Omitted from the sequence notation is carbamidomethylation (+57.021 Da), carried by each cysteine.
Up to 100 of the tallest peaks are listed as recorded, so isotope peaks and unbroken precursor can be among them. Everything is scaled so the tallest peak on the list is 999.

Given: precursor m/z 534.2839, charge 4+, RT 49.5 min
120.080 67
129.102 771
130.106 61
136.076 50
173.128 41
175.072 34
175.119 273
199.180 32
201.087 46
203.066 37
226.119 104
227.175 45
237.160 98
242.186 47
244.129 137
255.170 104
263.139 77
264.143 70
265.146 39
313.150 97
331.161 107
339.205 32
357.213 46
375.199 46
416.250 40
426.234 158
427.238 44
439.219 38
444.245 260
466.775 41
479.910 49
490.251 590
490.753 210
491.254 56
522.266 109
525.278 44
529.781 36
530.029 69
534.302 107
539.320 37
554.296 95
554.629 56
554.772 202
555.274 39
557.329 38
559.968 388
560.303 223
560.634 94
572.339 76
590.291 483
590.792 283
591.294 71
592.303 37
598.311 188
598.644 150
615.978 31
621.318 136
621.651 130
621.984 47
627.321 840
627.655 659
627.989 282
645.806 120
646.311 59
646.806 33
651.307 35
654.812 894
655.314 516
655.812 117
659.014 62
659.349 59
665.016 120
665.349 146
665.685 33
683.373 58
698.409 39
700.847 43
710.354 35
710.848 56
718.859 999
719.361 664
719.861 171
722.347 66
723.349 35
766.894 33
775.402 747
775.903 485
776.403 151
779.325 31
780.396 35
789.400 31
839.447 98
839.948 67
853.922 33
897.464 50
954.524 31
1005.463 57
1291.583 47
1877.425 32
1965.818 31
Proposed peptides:
1) [Acetyl]-VLSDKLKEAETRAEFAER (0.99)
Mods: acetylation on the N-terminus; Elemental formula: C92H152N26O32; Precursor error: -0.0 ppm; Matched intensity: 80%; Cleavages seen: 15 of 17
Assignments:
- 120.080: immonium F
- 175.072: int(SD-CO)
- 175.119: y1
- 201.087: int(EA)
- 203.066: int(SD)
- 227.175: a2
- 237.160: b2-H2O
- 242.186: int(KL)
- 244.129: int(DK)
- 255.170: b2
- 313.150: int(SDK-H2O)
- 331.161: int(SDK)
- 357.213: int(DKL)
- 375.199: y3
- 439.219: b4-H2O
- 444.245: int(LSDK)
- 490.251: y8^2
- 490.753: y8^2+i
- 491.254: y8^2+2i
- 522.266: y4
- 529.781: precursor-H2O^4
- 530.029: precursor-NH3^4
- 554.772: y9^2
- 555.274: y9^2+i
- 559.968: y14^3
- 560.303: y14^3+i
- 560.634: y14^3+2i
- 590.291: y10^2
- 590.792: y10^2+i
- 591.294: y10^2+2i
- 598.311: y15^3
- 598.644: y15^3+i
- 627.321: y16^3
- 627.655: y16^3+i
- 627.989: y16^3+2i
- 645.806: y11-H2O^2
- 646.311: y11-H2O^2+i
- 651.307: y5
- 654.812: y11^2
- 655.314: y11^2+i
- 655.812: y11^2+2i
- 665.016: y17^3
- 665.349: y17^3+i
- 665.685: y17^3+2i
- 698.409: b6
- 718.859: y12^2
- 719.361: y12^2+i
- 719.861: y12^2+2i
- 722.347: y6
- 723.349: y6+i
- 766.894: y13-NH3^2
- 775.402: y13^2
- 775.903: y13^2+i
- 776.403: y13^2+2i
- 839.447: y14^2
- 839.948: y14^2+i
- 1291.583: y11-NH3

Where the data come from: The sample analysed here came from Homo sapiens. Proteolysis was carried out with trypsin. Tandem mass spectra were obtained by HCD.